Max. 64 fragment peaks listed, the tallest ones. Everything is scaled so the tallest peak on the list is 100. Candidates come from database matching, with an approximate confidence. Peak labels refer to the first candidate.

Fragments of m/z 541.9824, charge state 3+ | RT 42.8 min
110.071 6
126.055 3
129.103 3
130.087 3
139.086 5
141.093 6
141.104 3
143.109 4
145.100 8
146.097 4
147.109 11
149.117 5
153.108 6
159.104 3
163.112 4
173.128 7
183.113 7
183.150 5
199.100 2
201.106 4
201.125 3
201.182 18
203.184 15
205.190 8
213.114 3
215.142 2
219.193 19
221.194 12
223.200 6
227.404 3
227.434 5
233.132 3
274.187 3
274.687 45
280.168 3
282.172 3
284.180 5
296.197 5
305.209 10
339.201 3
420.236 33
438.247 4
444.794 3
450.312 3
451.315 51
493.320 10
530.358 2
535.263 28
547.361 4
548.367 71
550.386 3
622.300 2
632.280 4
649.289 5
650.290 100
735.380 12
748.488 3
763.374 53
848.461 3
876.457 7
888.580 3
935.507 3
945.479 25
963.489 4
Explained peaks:
451.315 → y1 +K[+304.2054]
548.367 → y2 +P
274.687 → y2^2
748.488 → y4 +SL
420.236 → b1 +[+304.2054]-D
535.263 → b2 +N[+0.9840]
650.290 → b3 +D
763.374 → b4 +L
876.457 → b5 +I
963.489 → b6 +S
530.358 → y2-H2O
632.280 → b3-H2O
945.479 → b6-H2O
622.300 → a3
735.380 → a4
848.461 → a5
305.209 → cleaved tag
Call: [+304.2054]-DN[+0.9840]DLISLPK[+304.2054] (0.99)
Modified residues: an iTRAQ 8-plex tag on the N-terminus, deamidation on N2 and an iTRAQ 8-plex tag on K9 | Formula: C58[13C]14H122N16[15N]2O23 | Calculated mass: 1622.9341 Da | Mass error: -5.3 ppm | Bonds covered: 8 of 8 | Observed mass: 1622.925 Da

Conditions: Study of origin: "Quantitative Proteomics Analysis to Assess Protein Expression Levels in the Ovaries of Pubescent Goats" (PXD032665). Source species: Capra hircus. The sample: strain: Anhui white goat; material: ovary; itraq mix: prepubertal and pubertal ovaries. The protease used was trypsin. The instrument was Q Exactive HF.